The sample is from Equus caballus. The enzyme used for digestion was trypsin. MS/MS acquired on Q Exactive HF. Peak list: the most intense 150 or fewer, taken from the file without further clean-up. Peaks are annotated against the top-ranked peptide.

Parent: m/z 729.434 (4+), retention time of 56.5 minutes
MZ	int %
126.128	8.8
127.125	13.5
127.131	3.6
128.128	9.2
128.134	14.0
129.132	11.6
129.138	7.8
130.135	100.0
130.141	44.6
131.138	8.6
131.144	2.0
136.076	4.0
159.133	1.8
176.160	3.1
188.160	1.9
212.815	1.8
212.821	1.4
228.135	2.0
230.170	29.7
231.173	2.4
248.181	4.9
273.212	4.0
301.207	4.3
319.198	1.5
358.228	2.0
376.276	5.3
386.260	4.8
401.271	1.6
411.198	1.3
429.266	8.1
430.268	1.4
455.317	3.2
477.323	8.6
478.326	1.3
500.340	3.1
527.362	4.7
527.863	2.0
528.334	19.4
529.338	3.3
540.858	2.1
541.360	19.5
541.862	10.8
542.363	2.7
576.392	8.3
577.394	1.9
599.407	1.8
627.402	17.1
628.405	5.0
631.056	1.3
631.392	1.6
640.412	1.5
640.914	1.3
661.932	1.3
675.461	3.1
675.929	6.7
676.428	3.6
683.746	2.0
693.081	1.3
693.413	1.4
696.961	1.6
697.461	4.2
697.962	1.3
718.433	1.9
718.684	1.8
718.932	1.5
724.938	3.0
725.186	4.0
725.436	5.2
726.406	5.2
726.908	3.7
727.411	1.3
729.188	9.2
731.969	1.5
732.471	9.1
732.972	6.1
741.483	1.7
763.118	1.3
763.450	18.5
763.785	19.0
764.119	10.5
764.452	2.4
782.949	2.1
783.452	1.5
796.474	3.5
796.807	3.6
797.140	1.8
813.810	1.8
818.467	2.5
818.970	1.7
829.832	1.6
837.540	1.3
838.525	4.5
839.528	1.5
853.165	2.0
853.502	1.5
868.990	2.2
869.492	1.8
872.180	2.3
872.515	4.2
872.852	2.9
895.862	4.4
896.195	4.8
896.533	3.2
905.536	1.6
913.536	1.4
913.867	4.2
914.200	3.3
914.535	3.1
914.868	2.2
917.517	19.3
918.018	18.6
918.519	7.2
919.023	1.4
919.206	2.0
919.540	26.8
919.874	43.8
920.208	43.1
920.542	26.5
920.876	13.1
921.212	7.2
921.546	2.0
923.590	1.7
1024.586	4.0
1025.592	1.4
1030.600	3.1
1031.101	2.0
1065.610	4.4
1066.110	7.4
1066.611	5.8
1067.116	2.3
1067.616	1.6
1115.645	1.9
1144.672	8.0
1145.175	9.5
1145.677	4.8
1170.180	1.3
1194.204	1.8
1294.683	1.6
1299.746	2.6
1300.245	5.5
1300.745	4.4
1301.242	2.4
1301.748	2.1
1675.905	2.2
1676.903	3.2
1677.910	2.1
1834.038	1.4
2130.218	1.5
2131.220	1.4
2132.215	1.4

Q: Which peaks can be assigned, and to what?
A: 376.276 y1; 477.323 y2; 576.392 y3; 675.461 y4; 838.525 y5; 1024.586 y7; 726.406 y11^2+; 782.949 y12^2+; 818.467 y13^2+; 868.990 y14^2+; 1834.038 y15; 917.517 y15^2+; 1144.672 y17^2+; 763.450 y17^3+; 1194.204 y18^2+; 796.474 y18^3+; 872.180 y21^3+; 301.207 b1; 358.228 b2; 429.266 b3; 528.334 b4; 627.402 b5; 541.360 b7^2+; 640.412 b9^2+; 675.929 b10^2+; 732.471 b11^2+; 631.056 b15^3+; 693.081 b17^3+; 1170.180 b19^2+; 1030.600 b17-17^2+; 273.212 a1; 401.271 a3; 500.340 a4; 599.407 a5; 724.938 parent-18^4+; 725.186 parent-17^4+; 228.135 int. GAV; 455.317 int. PK(tmt); 837.540 int. PK(tmt)PTAL; 136.076 imm Y; 230.170 intact tag; 126.128 reporter; 127.125 reporter; 127.131 reporter; 128.128 reporter; 128.134 reporter; 129.132 reporter; 129.138 reporter; 130.135 reporter; 130.141 reporter; 131.138 reporter; 131.144 reporter; 231.173 intact tag isotope; 430.268 b3 isotope; 478.326 y2 isotope; 529.338 b4 isotope; 541.862 b7^2+ isotope; 542.363 b7^2+ 2nd isotope; 577.394 y3 isotope; 628.405 b5 isotope; 631.392 b15^3+ isotope; 640.914 b9^2+ isotope; 676.428 b10^2+ isotope; 693.413 b17^3+ isotope; 725.436 parent-17^4+ isotope; 726.908 y11^2+ isotope; 727.411 y11^2+ 2nd isotope; 732.972 b11^2+ isotope; 763.785 y17^3+ isotope; 764.119 y17^3+ 2nd isotope; 764.452 y17^3+ 3rd isotope; 783.452 y12^2+ isotope; 796.807 y18^3+ isotope; 797.140 y18^3+ 2nd isotope; 818.970 y13^2+ isotope; 839.528 y5 isotope; 869.492 y14^2+ isotope; 872.515 y21^3+ isotope; 872.852 y21^3+ 2nd isotope; 918.018 y15^2+ isotope; 918.519 y15^2+ 2nd isotope; 919.023 y15^2+ 3rd isotope; 1025.592 y7 isotope; 1031.101 b17-17^2+ isotope; 1145.175 y17^2+ isotope; 1145.677 y17^2+ 2nd isotope

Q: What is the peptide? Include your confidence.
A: (tmt)-AGAVVPK(tmt)PTALPSSRGEYVVTK(tmt)
Chance of being right: 99%
Other possibilities: none

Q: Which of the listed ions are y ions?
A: y1, y2, y3, y4, y5, y7, y11, y12, y13, y14, y15, y17, y18 and y21.

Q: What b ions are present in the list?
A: b1, b2, b3, b4, b5, b7, b9, b10, b11, b15, b17 and b19.

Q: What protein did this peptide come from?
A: NADH dehydrogenase [ubiquinone] iron-sulfur protein 7, mitochondrial (NDUFS7, F7D489), residues 48 to 69.